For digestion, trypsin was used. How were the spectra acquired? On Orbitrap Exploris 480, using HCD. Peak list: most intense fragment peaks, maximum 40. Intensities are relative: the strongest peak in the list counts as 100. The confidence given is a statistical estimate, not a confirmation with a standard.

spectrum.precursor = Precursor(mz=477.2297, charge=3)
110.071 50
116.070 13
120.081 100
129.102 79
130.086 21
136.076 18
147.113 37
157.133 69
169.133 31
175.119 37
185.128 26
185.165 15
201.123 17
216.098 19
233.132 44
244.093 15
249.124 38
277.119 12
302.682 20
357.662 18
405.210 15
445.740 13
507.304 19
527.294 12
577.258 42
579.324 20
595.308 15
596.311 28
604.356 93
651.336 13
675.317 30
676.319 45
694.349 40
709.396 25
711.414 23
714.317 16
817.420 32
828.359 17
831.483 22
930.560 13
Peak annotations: 110.071 [imm(H)], 175.119 [y1], 233.132 [a2], 357.662 [y6++], 405.210 [y3], 577.258 [y5], 714.317 [y6], 828.359 [y7]
Putative IDs:
- M(+15.99)LDLLNHGDTER, 0.90
Theoretical neutral mass: 1428.6667 Da | Error: +0.4 ppm | Backbone bonds with an ion: 5 of 11 | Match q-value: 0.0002 | Measured neutral mass: 1428.667 Da | Termini: one end was not made by the enzyme